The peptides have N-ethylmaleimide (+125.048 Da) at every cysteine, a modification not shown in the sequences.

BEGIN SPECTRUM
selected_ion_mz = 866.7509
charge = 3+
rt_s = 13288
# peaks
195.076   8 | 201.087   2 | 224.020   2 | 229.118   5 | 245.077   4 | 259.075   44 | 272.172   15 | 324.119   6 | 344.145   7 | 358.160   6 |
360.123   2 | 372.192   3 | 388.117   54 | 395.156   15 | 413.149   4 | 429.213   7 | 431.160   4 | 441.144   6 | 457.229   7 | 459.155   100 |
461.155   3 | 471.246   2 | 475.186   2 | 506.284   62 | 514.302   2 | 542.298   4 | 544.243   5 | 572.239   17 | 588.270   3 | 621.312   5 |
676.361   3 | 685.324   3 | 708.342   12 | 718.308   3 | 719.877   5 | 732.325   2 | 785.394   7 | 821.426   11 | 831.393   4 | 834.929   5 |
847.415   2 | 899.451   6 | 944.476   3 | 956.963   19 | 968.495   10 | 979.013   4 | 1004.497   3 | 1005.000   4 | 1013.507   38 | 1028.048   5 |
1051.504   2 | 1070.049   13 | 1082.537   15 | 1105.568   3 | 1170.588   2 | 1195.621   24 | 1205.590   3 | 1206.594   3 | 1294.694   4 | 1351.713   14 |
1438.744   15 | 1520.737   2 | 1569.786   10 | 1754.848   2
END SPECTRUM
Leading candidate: QMEAILDEVMSGVLNFLSDPHPR (confidence 0.90)
Modifications: none
Elemental formula: C113H180N30O36S2
Cleavages seen: 18 of 22
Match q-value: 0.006
Species: Drosophila melanogaster
Order taken from the database: Q1-E3, P20-H21, P22-R23
Annotated peaks: y2 272.172, y4 506.284, y5 621.312, y6 708.342, y7 821.426, y8 968.495, y9 1082.537, y10 1195.621, y11 1294.694, y12 1351.713, y12²⁺ 676.361, y13 1438.744, y13²⁺ 719.877, y14 1569.786, y14²⁺ 785.394, y15²⁺ 834.929, y16²⁺ 899.451, y17²⁺ 956.963, y18²⁺ 1013.507, y19²⁺ 1070.049, y20²⁺ 1105.568, y18-H2O²⁺ 1004.497, y18-NH3²⁺ 1005.000, int EA 201.087, int LD 229.118, int DE 245.077, int DEV 344.145, int LDE 358.160, int LDEV 457.229, int ILDE 471.246, int DEVM 475.186

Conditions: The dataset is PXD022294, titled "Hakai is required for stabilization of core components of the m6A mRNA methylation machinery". Taxonomy: Drosophila melanogaster. The study asks how the E3 ubiquitin ligase Hakai contributes to the m6A mRNA methyltransferase complex in Drosophila S2R+ cells. Proteome analyses compared Hakai-depleted cells with lacZ dsRNA control cells using SILAC forward and reverse label swaps, and label-free proteomes were acquired for control knockdowns. Experimental condition: strain: S2R+; material: cells; genotype: control knockdown (lacZ dsRNA). The digest was prepared with trypsin. Which instrument and fragmentation? Q Exactive Plus and HCD.